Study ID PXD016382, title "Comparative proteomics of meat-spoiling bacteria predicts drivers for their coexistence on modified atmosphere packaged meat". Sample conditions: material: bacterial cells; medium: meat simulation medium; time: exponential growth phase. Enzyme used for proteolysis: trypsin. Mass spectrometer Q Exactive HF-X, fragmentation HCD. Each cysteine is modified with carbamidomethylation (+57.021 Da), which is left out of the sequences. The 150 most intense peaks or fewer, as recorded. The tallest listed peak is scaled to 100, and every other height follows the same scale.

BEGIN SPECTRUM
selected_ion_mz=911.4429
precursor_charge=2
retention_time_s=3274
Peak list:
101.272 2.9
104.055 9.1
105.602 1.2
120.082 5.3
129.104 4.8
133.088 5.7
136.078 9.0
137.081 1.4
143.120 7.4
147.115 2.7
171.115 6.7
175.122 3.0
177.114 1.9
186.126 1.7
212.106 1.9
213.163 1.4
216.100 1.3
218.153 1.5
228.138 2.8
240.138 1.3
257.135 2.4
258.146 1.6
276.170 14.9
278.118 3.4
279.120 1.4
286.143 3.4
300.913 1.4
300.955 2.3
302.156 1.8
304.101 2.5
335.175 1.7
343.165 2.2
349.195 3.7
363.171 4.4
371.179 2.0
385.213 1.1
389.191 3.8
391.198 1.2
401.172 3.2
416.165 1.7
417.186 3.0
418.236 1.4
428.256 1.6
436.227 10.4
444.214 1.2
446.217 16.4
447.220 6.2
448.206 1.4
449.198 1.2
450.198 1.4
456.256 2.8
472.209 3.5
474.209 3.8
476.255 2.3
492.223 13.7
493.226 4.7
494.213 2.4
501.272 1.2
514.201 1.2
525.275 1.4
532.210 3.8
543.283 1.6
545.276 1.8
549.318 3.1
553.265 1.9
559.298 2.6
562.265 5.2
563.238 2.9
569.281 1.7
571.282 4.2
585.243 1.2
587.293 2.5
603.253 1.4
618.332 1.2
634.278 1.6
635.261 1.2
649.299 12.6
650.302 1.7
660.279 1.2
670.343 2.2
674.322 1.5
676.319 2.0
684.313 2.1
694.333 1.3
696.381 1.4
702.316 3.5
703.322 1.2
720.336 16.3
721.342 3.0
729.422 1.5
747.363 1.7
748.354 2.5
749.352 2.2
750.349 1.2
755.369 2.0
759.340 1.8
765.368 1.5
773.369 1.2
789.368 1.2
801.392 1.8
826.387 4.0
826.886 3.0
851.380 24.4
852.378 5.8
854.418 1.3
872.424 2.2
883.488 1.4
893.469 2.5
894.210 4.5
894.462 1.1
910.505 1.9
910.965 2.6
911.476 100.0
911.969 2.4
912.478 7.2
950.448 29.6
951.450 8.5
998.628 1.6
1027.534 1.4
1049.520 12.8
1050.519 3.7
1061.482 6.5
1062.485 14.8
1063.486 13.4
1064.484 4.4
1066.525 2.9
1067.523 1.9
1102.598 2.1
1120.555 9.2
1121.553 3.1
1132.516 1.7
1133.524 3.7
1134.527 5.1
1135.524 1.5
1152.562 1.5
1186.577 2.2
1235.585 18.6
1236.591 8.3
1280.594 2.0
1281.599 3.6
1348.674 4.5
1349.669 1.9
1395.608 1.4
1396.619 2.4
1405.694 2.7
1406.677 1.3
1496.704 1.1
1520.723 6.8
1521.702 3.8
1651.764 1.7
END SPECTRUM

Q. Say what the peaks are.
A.
- y1 +R, 175.122
- y2 +T, 276.170
- y3 +D, 391.198
- y5 +GN, 562.265
- y6 +S, 649.299
- y7 +A, 720.336
- y8 +M, 851.380
- y9 +V, 950.448
- y10 +V, 1049.520
- y11 +A, 1120.555
- y12 +D, 1235.585
- y13 +I, 1348.674
- y14 +G, 1405.694
- y15 +N[Deamidated], 1520.723
- y16 +M, 1651.764
- y16++, 826.387
- b2 +GI, 171.115
- b3 +M, 302.156
- b4 +N[Deamidated], 417.186
- b5 +G, 474.209
- b6 +I, 587.293
- b7 +D, 702.316
- b9 +AV, 872.424
- b6-H2O, 569.281
- b7-H2O, 684.313
- b9-H2O, 854.418
- a2, 143.120
- a4, 389.191
- a6, 559.298
- a7, 674.322
- int. ASG, 216.100
- int. N[Deamidated]GI, 286.143
- int. MN[Deamidated]G, 304.101
- int. DAVV, 385.213
- int. N[Deamidated]GID, 401.172
- imm M, 104.055
- y6 iso1, 650.302
- b7 iso1, 703.322
- y7 iso1, 721.342
- y16++ iso1, 826.886
- y8 iso1, 852.378
- y9 iso1, 951.450
- y10 iso1, 1050.519
- y11 iso1, 1121.553
- y12 iso1, 1236.591
- y13 iso1, 1349.669

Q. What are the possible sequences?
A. GIMN[Deamidated]GIDAVVMASGNDTR [0.99]

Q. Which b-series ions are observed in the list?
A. b2, b3, b4, b5, b6, b7 and b9.

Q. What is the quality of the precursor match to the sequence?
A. The m/z calculates to 911.4271, so the error is +17.3 ppm.

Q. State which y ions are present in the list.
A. y1, y2, y3, y5, y6, y7, y8, y9, y10, y11, y12, y13, y14, y15 and y16.